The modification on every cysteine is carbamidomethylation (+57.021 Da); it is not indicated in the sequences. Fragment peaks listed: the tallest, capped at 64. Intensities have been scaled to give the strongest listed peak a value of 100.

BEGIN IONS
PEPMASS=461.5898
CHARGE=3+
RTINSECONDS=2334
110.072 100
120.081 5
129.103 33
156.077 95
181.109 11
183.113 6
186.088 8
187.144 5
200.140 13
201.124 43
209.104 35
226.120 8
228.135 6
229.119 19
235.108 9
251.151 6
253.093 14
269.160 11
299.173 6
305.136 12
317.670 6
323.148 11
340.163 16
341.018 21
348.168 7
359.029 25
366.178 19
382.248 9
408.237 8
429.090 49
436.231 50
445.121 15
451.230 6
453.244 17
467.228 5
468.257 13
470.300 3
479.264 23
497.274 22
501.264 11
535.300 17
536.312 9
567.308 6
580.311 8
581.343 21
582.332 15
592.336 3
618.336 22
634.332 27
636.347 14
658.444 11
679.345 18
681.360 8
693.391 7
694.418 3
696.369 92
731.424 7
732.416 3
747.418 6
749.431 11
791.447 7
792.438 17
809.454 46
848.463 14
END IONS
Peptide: HANIVTLHDIIH
Match confidence: 0.50
Other contenders: HANIVTLHDLIH (0.50)
Mass alone cannot separate the I and L versions.
Neutral mass: 1381.748 Da
Peak assignments (best match): 110.07 (Imm-H) | 156.08 (y1) | 181.11 (a2) | 183.11 (internal-VT-H2O) | 186.09 (internal-AN) | 200.14 (internal-NI-CO) | 201.12 (internal-VT) | 209.10 (b2) | 228.14 (internal-NI) | 229.12 (internal-DI) | 251.15 (y2-H2O) | 253.09 (internal-HD) | 269.16 (y2) | 299.17 (internal-ANI) | 305.14 (b3-H2O) | 317.67 (y5++) | 323.15 (b3) | 366.18 (internal-LHD) | 382.25 (y3) | 408.24 (a4) | 436.23 (b4) | 467.23 (internal-TLHD) | 479.26 (y4-H2O) | 497.27 (y4) | 501.26 (b9++) | 535.30 (b5) | 618.34 (b6-H2O) | 634.33 (y5) | 636.35 (b6) | 731.42 (b7-H2O) | 747.42 (y6) | 749.43 (b7) | 848.46 (y7)

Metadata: Taxonomy: Homo sapiens. Fragmentation type: HCD.